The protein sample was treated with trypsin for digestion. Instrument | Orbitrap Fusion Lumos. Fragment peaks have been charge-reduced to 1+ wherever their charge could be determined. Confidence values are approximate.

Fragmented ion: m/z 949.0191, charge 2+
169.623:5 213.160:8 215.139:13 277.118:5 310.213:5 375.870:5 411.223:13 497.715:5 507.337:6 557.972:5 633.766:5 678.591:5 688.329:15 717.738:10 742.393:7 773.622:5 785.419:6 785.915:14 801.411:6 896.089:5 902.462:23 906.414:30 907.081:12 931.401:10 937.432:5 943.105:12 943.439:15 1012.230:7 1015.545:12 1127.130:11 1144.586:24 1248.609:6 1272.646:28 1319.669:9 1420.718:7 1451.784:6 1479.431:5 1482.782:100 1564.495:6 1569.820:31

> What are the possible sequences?
ITISPLQELTLYNPER(+10.01)
Match probability: 99%

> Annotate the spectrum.
215.139  b2
310.213  b3-H2O
411.223  y3
688.329  y5
801.411  y6
902.462  y7
1015.545  y8
1144.586  y9
1272.646  y10
1482.782  y12
1569.820  y13

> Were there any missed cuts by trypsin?
Missed cleavages: none.

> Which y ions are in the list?
y3, y5, y6, y7, y8, y9, y10, y12 and y13.